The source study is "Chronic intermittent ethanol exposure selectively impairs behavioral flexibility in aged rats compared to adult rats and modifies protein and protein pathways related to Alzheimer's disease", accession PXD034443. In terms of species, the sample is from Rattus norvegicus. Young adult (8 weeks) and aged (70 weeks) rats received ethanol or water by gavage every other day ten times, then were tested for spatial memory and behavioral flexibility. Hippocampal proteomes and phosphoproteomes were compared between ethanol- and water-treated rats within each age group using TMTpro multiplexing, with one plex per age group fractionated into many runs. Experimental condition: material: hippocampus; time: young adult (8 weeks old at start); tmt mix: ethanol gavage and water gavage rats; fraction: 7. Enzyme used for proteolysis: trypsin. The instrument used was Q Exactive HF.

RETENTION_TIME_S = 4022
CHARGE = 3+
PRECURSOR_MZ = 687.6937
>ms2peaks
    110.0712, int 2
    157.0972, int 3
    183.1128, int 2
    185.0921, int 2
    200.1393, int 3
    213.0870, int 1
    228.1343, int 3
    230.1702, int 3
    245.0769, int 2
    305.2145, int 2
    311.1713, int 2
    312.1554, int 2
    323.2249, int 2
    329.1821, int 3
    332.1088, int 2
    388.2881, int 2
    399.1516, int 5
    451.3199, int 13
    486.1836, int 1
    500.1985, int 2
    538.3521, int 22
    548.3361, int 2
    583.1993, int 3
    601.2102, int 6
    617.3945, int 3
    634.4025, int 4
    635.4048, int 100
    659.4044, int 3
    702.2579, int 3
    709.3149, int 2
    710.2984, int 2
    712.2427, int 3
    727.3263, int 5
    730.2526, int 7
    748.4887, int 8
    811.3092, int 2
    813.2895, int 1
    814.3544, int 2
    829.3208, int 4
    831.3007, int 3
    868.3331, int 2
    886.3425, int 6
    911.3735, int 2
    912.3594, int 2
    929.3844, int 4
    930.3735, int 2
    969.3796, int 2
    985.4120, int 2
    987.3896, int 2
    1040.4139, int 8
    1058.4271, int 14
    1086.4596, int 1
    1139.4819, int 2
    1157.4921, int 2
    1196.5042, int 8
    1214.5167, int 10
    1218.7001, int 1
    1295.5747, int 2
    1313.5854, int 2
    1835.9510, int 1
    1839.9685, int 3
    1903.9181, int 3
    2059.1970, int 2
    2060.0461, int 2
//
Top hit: QVTPDGESDEVGVIPSK[TMTpro]
Confidence: very high, 99%
Alternatives: none close
Molecular formula: C82[13C]7H146N20[15N]2O33
Share of listed intensity explained: 77%
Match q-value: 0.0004
Annotated peaks:
mz,ion
157.0972,internal VG
185.0921,internal PS
200.1393,a2+
213.0870,internal PD
228.1343,b2+
245.0769,internal DE
305.2145,whole tag
311.1713,b3-H2O+
312.1554,b3-NH3+
329.1821,b3+
332.1088,internal ESD
399.1516,internal PDGE
451.3199,y1+
486.1836,internal PDGES
538.3521,y2+
601.2102,internal PDGESD
617.3945,y3-H2O+
635.4048,y3+
709.3149,b7-H2O+
710.2984,b7-NH3+
727.3263,b7+
748.4887,y4+
814.3544,b8+
911.3735,b9-H2O+
912.3594,b9-NH3+
929.3844,b9+
1040.4139,b10-H2O+
1058.4271,b10+
1139.4819,b11-H2O+
1157.4921,b11+
1196.5042,b12-H2O+
1214.5167,b12+
1295.5747,b13-H2O+
1313.5854,b13+